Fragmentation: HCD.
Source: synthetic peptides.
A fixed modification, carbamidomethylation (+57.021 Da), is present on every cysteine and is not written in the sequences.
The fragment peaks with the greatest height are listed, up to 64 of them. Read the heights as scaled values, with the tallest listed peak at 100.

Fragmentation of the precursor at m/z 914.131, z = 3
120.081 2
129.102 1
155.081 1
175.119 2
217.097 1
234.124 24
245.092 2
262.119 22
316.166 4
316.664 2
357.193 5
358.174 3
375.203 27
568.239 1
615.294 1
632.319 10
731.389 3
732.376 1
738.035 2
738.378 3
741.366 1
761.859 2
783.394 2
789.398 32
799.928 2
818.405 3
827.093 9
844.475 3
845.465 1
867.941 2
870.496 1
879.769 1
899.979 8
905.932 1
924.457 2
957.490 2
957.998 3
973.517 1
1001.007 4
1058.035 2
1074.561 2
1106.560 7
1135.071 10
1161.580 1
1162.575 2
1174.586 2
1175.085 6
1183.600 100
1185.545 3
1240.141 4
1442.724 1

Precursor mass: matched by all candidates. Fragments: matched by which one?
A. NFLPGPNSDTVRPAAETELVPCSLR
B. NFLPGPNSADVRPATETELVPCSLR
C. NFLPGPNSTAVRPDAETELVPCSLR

A, that is, NFLPGPNSDTVRPAAETELVPCSLR.

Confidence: 0.99
Labelled peaks:
120.081 → imm(F)
155.081 → int(PG)
175.119 → y1
234.124 → a2
245.092 → b2-NH3
262.119 → b2
316.664 → y5^2+
357.193 → b3-H2O
358.174 → b3-NH3
375.203 → b3
568.239 → int(PGPNSD)
615.294 → y5-NH3
632.319 → y5
731.389 → y6
789.398 → y22^3+
799.928 → y14^2+
827.093 → y23^3+
844.475 → y7
899.979 → y16^2+
957.490 → y17^2+
957.998 → y17^2+ M+1
973.517 → y8
1001.007 → y18^2+
1058.035 → y19^2+
1074.561 → y9
1106.560 → y20^2+
1135.071 → y21^2+
1174.586 → b22-H2O^2+
1175.085 → b22-NH3^2+
1183.600 → y22^2+
1240.141 → y23^2+
1442.724 → y13